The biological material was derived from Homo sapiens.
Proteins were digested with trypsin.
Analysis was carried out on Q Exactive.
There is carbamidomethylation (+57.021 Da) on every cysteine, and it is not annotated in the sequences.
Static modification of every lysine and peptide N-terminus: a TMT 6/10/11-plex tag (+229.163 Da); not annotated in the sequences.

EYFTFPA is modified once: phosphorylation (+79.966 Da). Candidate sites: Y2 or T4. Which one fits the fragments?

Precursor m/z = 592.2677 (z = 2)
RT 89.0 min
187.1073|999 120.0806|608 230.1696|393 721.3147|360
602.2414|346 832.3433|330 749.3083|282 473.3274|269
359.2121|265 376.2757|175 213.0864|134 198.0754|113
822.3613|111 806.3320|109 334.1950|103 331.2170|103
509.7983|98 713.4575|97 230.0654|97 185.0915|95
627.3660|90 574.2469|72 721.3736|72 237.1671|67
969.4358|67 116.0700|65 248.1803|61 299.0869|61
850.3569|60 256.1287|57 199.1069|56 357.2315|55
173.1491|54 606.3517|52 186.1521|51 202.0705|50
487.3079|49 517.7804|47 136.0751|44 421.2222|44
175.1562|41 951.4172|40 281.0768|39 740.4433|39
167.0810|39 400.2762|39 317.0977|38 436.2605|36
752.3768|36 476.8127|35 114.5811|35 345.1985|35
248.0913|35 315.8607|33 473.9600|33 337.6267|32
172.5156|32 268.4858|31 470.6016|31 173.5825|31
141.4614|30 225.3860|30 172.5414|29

Y2 bears the modification, and the peptide is EY[Phospho]FTFPA. Modification at Y2 explains b2+ at 602.2414 and b3+ at 749.3083; modification at T4 does not.

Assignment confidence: good
Fragment matches:
187.11  y2+
359.21  b1+
602.24  b2+
749.31  b3+
850.36  b4+
832.34  b4-H2O+
331.22  a1+
574.25  a2+
721.31  a3+
822.36  a4+
120.08  F immonium
136.08  Y immonium
230.17  tag ion